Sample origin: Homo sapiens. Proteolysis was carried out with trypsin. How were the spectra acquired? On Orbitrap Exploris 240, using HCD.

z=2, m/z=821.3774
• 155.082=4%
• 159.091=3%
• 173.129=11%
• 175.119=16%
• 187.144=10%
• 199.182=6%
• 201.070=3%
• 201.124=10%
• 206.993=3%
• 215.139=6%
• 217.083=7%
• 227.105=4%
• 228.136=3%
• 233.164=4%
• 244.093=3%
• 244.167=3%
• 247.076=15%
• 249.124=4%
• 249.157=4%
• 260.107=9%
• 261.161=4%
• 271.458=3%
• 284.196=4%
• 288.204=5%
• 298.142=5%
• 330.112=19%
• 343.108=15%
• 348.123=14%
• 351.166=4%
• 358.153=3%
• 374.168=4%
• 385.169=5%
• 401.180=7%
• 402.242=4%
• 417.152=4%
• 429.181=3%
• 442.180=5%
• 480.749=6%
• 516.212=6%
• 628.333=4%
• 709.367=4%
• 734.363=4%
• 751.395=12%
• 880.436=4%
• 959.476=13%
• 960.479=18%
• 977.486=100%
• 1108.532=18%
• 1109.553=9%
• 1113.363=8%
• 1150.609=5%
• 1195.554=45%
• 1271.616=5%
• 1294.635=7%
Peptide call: MDTVSMPEFMANLR (0.99)
Chemical formula: C69H112N18O22S3
Calculated monoisotopic mass: 1640.7361 Da
Mass error: +2.5 ppm
Organism: Homo sapiens
Termini: one end was not made by the enzyme
Fragment annotation: y(1) at 175.119 | y(2) at 288.204 | y(3) at 402.242 | y(6) at 751.395 | y(7) at 880.436 | y(8) at 977.486 | y(9) at 1108.532 | y(10) at 1195.554 | y(11) at 1294.635 | b(2) at 247.076 | b(3) at 348.123 | y(6)-17 at 734.363 | y(8)-18 at 959.476 | y(8)-17 at 960.479 | b(3)-18 at 330.112 | b(4)-18 at 429.181 | b(5)-18 at 516.212 | TV-28 internal at 173.129 | TV internal at 201.124 | DT internal at 217.083 | NL internal at 228.136